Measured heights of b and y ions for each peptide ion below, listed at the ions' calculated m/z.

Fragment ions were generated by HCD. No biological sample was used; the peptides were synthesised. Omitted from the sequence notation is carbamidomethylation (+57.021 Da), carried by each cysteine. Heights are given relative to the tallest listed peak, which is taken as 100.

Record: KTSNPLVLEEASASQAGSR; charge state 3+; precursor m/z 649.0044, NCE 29
(175.119,70) y1
(262.151,9) y2
(319.172,22) y3
(321.184,13) b6²⁺
(370.719,13) b7²⁺
(390.210,30) y4
(427.261,9) b8²⁺
(431.225,13) b4
(491.782,17) b9²⁺
(518.268,17) y5
(528.278,13) b5
(556.303,22) b10²⁺
(605.300,100) y6
(641.362,26) b6
(676.337,48) y7
(740.430,83) b7
(763.369,100) y8
(834.406,52) y9
(853.514,43) b8
(963.449,30) y10
(982.557,35) b9
(1111.599,22) b10

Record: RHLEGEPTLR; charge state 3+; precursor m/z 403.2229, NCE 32
(147.587,7) b2²⁺
(175.119,23) y1
(195.129,2) y3²⁺
(204.129,7) b3²⁺
(243.655,34) y4²⁺
(268.651,16) b4²⁺
(288.203,11) y2
(294.167,62) b2
(297.161,23) b5²⁺
(361.683,3) b6²⁺
(389.251,36) y3
(407.251,26) b3
(486.303,100) y4
(536.294,14) b4
(593.315,34) b5
(615.346,3) y5
(672.367,26) y6
(722.358,14) b6
(801.410,7) y7

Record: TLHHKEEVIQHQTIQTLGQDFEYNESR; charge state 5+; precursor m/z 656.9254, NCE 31
(175.119,6) y1
(215.139,6) b2
(262.151,23) y2
(334.654,6) y5²⁺
(352.198,9) b3
(391.194,12) y3
(438.222,1) b7²⁺
(472.709,3) y7²⁺
(487.756,4) b8²⁺
(489.257,3) b4
(494.260,3) b12³⁺
(505.237,43) y4
(527.943,12) b13³⁺
(544.298,3) b9²⁺
(565.637,7) b14³⁺
(608.328,27) b10²⁺
(617.352,3) b5
(642.006,20) b16³⁺
(668.300,100) y5
(676.857,4) b11²⁺
(679.701,1) b17³⁺
(698.708,3) b18³⁺
(740.886,9) b12²⁺
(741.394,12) b19³⁺
(779.736,4) b20³⁺
(791.410,17) b13²⁺
(797.342,64) y6
(847.952,32) b14²⁺
(911.982,32) b15²⁺
(944.411,20) y7
(962.505,24) b16²⁺
(974.505,3) b8
(1019.047,11) b17²⁺
(1047.558,6) b18²⁺
(1059.438,17) y8
(1087.589,1) b9
(1111.587,2) b19²⁺
(1169.101,5) b20²⁺
(1244.518,4) y10